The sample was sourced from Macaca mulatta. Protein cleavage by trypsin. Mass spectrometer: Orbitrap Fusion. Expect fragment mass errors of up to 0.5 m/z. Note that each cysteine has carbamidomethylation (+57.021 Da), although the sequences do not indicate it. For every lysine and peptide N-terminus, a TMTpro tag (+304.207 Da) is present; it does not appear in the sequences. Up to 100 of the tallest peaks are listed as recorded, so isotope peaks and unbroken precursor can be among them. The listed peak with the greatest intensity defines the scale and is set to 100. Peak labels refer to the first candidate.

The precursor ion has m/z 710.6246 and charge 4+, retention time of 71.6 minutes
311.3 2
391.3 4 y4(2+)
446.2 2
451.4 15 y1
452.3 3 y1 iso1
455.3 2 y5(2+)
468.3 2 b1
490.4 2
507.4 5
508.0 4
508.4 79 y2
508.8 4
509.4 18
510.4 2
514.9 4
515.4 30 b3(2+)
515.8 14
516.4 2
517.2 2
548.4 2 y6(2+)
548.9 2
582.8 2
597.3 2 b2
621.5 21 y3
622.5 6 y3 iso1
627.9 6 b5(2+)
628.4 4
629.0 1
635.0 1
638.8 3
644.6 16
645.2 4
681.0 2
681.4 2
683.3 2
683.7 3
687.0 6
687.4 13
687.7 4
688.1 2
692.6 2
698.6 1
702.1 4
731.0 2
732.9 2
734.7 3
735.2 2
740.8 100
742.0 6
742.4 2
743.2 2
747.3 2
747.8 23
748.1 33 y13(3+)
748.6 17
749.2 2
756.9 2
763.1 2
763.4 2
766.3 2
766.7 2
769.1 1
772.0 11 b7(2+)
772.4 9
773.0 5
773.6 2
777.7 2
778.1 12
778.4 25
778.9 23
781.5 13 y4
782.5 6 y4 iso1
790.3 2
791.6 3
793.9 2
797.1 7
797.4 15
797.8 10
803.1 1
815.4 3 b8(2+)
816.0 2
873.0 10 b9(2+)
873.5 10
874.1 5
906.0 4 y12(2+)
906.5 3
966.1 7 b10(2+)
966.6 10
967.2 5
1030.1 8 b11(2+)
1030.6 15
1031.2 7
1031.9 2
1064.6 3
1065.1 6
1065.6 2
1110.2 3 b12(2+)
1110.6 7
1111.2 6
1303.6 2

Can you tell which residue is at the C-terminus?
Lysine (K)

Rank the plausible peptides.
  YEKPQCQSDWQCLGK [0.99]

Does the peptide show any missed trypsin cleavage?
Missed sites: 0.

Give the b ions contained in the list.
b1, b2, b3, b5, b7, b8, b9, b10, b11 and b12.

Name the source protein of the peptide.
WAP four-disulfide core domain protein 5 (SLPI, A0A5F7ZQ54), residues 46 to 60 (other genes whose proteins hold it: 1).

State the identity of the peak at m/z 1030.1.
m/z 1030.1 corresponds to b11(2+), i.e. the first 11 residues (YEKPQCQSDWQ), charge 2+.